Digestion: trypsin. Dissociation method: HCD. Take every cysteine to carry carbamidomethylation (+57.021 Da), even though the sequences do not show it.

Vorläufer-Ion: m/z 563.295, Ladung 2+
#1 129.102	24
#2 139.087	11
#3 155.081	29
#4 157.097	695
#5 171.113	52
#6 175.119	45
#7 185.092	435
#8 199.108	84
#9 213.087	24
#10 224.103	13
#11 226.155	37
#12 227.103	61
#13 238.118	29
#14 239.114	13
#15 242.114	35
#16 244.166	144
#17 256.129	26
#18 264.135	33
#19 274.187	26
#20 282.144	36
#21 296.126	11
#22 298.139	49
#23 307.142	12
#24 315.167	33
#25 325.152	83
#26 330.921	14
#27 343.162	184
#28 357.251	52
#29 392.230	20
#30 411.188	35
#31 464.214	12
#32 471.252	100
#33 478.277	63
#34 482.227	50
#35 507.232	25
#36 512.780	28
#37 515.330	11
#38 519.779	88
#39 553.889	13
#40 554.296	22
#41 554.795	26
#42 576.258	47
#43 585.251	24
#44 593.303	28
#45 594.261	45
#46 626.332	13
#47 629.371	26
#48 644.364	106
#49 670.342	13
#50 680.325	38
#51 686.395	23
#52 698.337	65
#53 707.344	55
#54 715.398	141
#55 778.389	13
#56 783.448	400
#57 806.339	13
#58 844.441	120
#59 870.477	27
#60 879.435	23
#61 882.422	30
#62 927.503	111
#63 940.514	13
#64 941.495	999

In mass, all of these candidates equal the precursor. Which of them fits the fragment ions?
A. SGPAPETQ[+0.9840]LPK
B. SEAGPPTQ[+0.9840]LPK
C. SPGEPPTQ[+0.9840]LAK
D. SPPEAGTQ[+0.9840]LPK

D; SPPEAGTQ[+0.9840]LPK.

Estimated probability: 0.99
Assigned peaks: y2 at 244.166, y3 at 357.251, y6 at 644.364, y7 at 715.398, y8 at 844.441, y9 at 941.495, y9(2+) at 471.252, y10(2+) at 519.779, b2 at 185.092, b3 at 282.144, b4 at 411.188, b5 at 482.227, b9 at 882.422, y1-H2O at 129.102, y2-H2O at 226.155, b3-H2O at 264.135, b5-H2O at 464.214, a2 at 157.097, int PE-CO at 199.108, int PE at 227.103, int PEA at 298.139, int PEAGTQ[+0.9840] at 585.251